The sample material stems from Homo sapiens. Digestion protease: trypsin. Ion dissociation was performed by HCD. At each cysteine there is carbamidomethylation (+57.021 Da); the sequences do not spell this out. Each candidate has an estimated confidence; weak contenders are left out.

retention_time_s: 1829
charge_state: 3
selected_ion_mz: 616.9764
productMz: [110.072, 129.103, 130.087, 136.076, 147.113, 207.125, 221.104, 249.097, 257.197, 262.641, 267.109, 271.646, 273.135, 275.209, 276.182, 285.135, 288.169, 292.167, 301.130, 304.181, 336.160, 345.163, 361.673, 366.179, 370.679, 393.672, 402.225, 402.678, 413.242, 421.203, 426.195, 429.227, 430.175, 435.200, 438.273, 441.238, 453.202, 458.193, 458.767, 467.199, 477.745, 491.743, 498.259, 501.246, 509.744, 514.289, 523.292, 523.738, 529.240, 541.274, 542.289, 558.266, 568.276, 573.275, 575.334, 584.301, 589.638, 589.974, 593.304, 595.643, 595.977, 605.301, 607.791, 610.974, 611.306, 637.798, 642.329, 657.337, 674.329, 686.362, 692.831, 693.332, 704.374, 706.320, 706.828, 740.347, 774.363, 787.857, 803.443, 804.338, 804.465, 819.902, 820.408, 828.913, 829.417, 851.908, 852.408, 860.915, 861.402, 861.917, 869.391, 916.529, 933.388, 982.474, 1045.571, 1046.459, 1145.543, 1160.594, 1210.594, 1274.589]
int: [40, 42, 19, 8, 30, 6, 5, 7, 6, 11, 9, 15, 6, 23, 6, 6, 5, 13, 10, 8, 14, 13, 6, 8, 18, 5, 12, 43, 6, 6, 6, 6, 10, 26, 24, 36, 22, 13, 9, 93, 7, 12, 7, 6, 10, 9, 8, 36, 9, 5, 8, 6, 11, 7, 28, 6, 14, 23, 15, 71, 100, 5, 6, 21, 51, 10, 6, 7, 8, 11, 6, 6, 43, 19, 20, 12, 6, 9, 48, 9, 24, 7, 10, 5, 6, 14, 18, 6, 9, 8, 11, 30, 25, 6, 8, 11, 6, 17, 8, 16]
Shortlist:
1. RFHTM[Oxidation]DELVEHYKK | very high, 99%
Modifications: oxidation on M5; Molecular formula: C82H125N23O24S; Error: +4.6 ppm; Matched intensity: 78%; Bond coverage: 12 of 13; From protein: Cytoplasmic protein NCK2 (NCK2, O43639); Protein positions: 348-361; Measured neutral mass: 1847.907 Da
Peaks accounted for: 110.072 Imm-H; 129.103 y1-H2O; 130.087 y1-NH3; 136.076 Imm-Y; 147.113 y1; 249.097 internal EH-H2O; 257.197 y2-H2O; 262.641 b4-H2O^2+; 267.109 internal EH; 271.646 b4^2+; 273.135 internal HY-CO; 275.209 y2; 276.182 a2; 285.135 internal FH; 288.169 y4^2+; 292.167 internal YK; 301.130 internal HY; 304.181 b2; 336.160 b5-H2O^2+; 345.163 b5^2+; 366.179 internal VEH; 393.672 b6-H2O^2+; 402.225 y6^2+; 402.678 b6^2+; 413.242 a3; 429.227 internal HYK; 430.175 internal EHY; 438.273 y3; 441.238 b3; 458.193 b7-H2O^2+; 458.767 y7^2+; 467.199 b7^2+; 514.289 a4; 523.292 y8^2+; 523.738 b8^2+; 529.240 internal VEHY; 542.289 b4; 558.266 internal EHYK; 573.275 b9^2+; 575.334 y4; 595.643 prec-CH4SO^3+; 595.977 prec-CH4SO^3+ 13C; 610.974 prec-H2O^3+; 611.306 prec-NH3^3+; 637.798 b10^2+; 686.362 y5-H2O; 704.374 y5; 706.320 b11^2+; 706.828 b11^2+ 13C; 740.347 b6-CH4SO; 787.857 b12^2+; 803.443 y6; 851.908 b13^2+; 852.408 b13^2+ 13C; 869.391 b7-CH4SO; 916.529 y7; 933.388 b7; 982.474 b8-CH4SO; 1045.571 y8; 1145.543 b9; 1160.594 y9; 1210.594 b10-CH4SO; 1274.589 b10